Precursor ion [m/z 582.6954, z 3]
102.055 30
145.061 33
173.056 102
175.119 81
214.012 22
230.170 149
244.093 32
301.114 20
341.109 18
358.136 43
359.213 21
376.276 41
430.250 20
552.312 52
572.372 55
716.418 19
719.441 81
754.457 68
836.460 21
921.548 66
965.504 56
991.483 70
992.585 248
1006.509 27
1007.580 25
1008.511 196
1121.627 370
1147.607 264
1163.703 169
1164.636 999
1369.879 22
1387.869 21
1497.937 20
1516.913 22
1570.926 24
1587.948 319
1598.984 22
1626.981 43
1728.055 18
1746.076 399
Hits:
#1 [+229.1629]-EAVEQQK[+229.1629]VK[+229.1629]: strong
Modified residues: a TMT 6/10/11-plex tag on the N-terminus, a TMT 6/10/11-plex tag on K7 and a TMT 6/10/11-plex tag on K9; Chemical formula: C69[13C]12H139N16[15N]3O22; Monoisotopic mass: 1745.0656 Da; Share of listed intensity explained: 16%; Bond coverage: 3 of 8; Species: Homo sapiens; Stretches of unproven order: V3-V8
Annotation: 1746.076 = parent, 230.170 = tag ion, 376.276 = y1, 102.055 = immonium E, 1369.879 = y8-H2O, 359.213 = b1, 1387.869 = y8, 430.250 = b2

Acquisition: Species of origin: Homo sapiens. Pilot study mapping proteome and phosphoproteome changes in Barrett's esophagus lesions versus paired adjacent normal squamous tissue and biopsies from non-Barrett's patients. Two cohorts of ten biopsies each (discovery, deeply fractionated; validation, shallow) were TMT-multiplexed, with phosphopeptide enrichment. Recorded for this sample: material: esophageal biopsy; multiplexed: Barrett's esophagus, paired adjacent normal and non-Barrett's control biopsies. Protease: trypsin. The instrument in this experiment was Q Exactive HF-X. Note that fragments of known charge are reported as if singly charged.